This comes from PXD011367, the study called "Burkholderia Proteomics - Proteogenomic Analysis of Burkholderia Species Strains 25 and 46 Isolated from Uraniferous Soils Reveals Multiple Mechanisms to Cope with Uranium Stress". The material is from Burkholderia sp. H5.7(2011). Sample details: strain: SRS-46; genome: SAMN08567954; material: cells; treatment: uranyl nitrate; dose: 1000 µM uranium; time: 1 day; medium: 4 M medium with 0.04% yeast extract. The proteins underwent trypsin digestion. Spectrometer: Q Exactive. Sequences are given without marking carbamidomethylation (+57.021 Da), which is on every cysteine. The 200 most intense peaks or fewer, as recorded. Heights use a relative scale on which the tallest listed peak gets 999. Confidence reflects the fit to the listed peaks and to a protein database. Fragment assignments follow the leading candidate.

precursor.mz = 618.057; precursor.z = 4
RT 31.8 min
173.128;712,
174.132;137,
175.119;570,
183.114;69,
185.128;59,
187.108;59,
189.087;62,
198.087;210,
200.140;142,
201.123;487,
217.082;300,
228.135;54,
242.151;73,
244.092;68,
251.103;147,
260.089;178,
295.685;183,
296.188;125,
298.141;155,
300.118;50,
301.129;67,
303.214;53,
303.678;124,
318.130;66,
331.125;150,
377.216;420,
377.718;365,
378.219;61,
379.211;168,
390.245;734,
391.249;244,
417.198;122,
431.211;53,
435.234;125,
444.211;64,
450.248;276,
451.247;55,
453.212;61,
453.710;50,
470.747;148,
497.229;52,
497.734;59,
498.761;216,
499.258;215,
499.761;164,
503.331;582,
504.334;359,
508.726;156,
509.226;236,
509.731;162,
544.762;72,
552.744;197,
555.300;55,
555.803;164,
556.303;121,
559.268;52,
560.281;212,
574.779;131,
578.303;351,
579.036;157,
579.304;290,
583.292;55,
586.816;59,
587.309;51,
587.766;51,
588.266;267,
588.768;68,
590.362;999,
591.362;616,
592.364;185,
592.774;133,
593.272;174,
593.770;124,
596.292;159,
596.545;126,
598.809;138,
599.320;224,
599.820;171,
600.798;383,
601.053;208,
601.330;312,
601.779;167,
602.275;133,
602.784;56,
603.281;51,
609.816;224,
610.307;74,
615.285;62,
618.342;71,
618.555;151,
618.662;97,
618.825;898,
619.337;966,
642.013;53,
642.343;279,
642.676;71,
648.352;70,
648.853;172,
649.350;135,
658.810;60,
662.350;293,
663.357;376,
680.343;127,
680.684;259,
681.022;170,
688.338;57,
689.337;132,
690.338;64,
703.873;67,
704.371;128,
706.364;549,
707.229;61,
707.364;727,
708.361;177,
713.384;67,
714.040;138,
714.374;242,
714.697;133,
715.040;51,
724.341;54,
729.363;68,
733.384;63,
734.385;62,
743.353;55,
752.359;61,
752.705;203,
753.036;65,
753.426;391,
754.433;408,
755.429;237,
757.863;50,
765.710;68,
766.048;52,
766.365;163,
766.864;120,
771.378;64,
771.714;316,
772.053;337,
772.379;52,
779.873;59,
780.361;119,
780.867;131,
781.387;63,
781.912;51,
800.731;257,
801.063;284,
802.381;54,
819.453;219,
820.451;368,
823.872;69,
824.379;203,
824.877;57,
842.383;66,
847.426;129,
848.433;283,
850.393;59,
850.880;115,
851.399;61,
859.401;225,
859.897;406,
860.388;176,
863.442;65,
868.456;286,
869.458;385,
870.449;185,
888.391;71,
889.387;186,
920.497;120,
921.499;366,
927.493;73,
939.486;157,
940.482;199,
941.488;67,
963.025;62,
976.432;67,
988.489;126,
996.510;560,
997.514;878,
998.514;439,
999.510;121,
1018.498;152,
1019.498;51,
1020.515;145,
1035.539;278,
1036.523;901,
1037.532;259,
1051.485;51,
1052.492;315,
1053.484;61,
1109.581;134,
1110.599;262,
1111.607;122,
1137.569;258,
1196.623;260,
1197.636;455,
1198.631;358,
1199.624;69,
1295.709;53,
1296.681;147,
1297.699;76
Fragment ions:
| m/z | ion |
|---|---|
| 175.12 | y1 |
| 303.21 | y2 |
| 390.25 | y3 |
| 503.33 | y4 |
| 590.36 | y5 |
| 295.69 | y5++ |
| 753.43 | y6 |
| 377.22 | y6++ |
| 868.46 | y7 |
| 939.49 | y8 |
| 996.51 | y9 |
| 498.76 | y9++ |
| 1109.58 | y10 |
| 555.30 | y10++ |
| 1196.62 | y11 |
| 598.81 | y11++ |
| 1295.71 | y12 |
| 648.35 | y12++ |
| 331.13 | b4 |
| 587.77 | b11++ |
| 765.71 | b22+++ |
| 703.87 | y13-NH3++ |
| 198.09 | b3-H2O |
| 850.39 | b17-NH3++ |
| 242.15 | LGA internal |
| 244.09 | GAD internal |
| 260.09 | SGD internal |
| 296.19 | y5++ M+1 |
| 377.72 | y6++ M+1 |
| 378.22 | y6++ M+2 |
| 391.25 | y3 M+1 |
| 499.26 | y9++ M+1 |
| 499.76 | y9++ M+2 |
| 504.33 | y4 M+1 |
| 591.36 | y5 M+1 |
| 592.36 | y5 M+2 |
| 766.05 | b22+++ M+1 |
Peptide: ASGDTDAKYHQVSLGADYSLSKR
Certainty: confident, 99%
Could also be: n/a
Molecular formula: C105H165N31O38 | Monoisotopic mass: 2468.1932 Da | Share of listed intensity explained: 24% | Cleavages seen: 13 of 22 | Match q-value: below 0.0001 | Observed mass: 2468.199 Da | Order taken from the database: A1-D4, T5-Q11